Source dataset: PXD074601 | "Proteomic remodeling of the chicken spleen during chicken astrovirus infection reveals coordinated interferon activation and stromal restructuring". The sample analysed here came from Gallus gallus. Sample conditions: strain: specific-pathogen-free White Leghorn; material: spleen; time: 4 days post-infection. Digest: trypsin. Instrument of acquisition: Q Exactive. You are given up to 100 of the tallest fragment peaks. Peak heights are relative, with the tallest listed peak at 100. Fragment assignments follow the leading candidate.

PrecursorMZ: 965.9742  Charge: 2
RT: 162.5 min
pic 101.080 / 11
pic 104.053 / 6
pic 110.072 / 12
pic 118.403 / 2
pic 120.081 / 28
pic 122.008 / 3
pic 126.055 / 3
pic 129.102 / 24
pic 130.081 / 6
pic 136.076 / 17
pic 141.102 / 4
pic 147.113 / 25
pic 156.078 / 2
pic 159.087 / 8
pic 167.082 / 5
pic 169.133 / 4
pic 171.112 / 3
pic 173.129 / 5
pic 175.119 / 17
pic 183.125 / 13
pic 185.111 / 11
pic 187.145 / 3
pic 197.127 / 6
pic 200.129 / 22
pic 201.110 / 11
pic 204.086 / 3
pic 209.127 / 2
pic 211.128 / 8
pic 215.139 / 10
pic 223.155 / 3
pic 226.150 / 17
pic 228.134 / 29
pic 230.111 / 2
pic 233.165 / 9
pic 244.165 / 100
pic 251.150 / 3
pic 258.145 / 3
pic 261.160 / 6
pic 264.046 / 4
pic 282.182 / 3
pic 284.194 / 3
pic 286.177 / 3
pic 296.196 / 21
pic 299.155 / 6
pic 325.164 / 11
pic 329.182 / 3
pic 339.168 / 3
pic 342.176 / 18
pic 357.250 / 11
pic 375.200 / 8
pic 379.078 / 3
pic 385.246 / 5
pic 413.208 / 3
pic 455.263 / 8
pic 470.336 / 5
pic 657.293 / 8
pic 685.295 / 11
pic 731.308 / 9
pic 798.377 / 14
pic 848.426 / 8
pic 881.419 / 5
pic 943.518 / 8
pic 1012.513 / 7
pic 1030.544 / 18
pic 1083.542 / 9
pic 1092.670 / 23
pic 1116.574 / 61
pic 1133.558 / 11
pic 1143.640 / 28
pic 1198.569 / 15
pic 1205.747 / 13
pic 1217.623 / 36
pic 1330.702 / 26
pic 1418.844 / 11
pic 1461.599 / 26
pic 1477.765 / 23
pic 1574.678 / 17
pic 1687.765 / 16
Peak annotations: y1 (147.113), y2 (244.165), y3 (357.250), y4 (470.336), y10 (1133.558), b2 (261.160), b6 (685.295), b7 (798.377), b9 (1012.513), b10 (1083.542), b11 (1198.569), b13 (1461.599), b13^2+ (731.308), b14 (1574.678), b15 (1687.765), y1-H2O (129.102), b8-H2O (881.419), a2 (233.165), a6 (657.293), internal TLA (286.177), immonium H (110.072), immonium F (120.081)
Likeliest peptide: FLDGDHLTLADC(+45.99)NLLPK
Estimated confidence: confident
Could also be: n/a
Mods: methylthio (MMTS) blocking on C12 | Formula: C85H135N21O26S2 | Calculated monoisotopic mass: 1929.9329 Da | Mass error: +0.5 ppm | Matched intensity: 38% | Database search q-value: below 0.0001 | Observed mass: 1929.934 Da